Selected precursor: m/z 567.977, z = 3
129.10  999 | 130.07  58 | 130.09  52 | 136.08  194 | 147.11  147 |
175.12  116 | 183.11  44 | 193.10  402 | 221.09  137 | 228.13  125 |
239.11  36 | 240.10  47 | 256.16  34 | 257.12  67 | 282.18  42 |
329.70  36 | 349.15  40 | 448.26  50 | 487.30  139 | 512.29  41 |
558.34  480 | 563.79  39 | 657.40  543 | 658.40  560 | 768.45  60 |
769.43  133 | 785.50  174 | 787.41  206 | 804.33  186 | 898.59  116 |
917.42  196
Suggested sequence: KGDSSAEELKVAAQLR, probability 90%
Modified residues: none
Theoretical neutral mass: 1700.9057 Da
Share of listed intensity explained: 38%
Cleavages seen: 7 of 15
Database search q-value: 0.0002
From protein: Large ribosomal subunit protein eL13 (rpl-13, P91128)
Residues: 136-151
Species: Caenorhabditis elegans
Residues whose order the peaks leave open: G2-E8, A13-L15
Peaks accounted for:
y1: 175.12
y4: 487.30
y5: 558.34
b11-18^2: 563.79
y6: 657.40
y7: 785.50
y15^2: 787.41
b8: 804.33
b9: 917.42

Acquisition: The sample was taken from Caenorhabditis elegans. Young adult worms sonicated in PTS buffer; biotinylated proteins enriched on streptavidin agarose; reduced, alkylated, trypsin digested, detergent removed, C18 desalted. Experimental condition: material: whole animals, neuronal proteins labelled by TurboID; genotype: pkc-1(nj3) loss of function; pan-neuronal TurboID; time: young adult; extract: streptavidin-enriched proteins, total peptides. The peptides result from digestion with trypsin. Mass spectrometer: Q Exactive HF. Fragmentation method: HCD.